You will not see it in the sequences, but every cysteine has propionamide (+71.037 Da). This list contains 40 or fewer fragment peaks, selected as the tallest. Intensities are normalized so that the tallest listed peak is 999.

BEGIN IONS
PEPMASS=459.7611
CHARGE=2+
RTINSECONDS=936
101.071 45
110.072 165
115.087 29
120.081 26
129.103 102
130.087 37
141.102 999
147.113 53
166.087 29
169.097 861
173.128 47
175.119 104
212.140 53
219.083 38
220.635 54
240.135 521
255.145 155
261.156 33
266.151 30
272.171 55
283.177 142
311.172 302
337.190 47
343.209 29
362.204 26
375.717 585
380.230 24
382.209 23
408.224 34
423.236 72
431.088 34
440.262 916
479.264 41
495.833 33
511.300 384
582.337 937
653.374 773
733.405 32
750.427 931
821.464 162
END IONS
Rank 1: PAPAAAPAPR, very high
Modifications: none; Error: -0.7 ppm; Share of listed intensity explained: 89%; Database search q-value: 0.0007
Ion assignments: {"a2": 141.102, "b2": 169.097, "y1": 175.119, "int APA": 240.135, "y2-NH3": 255.145, "b3": 266.151, "y2": 272.171, "int APAA": 311.172, "b4": 337.190, "y3": 343.209, "y8(2+)": 375.717, "a5": 380.230, "b5": 408.224, "y4-NH3": 423.236, "y4": 440.262, "b6": 479.264, "y5": 511.300, "y6": 582.337, "y7": 653.374, "y8-NH3": 733.405, "y8": 750.427, "y9": 821.464}

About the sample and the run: enzyme=trypsin. MS/MS acquired on Q Exactive.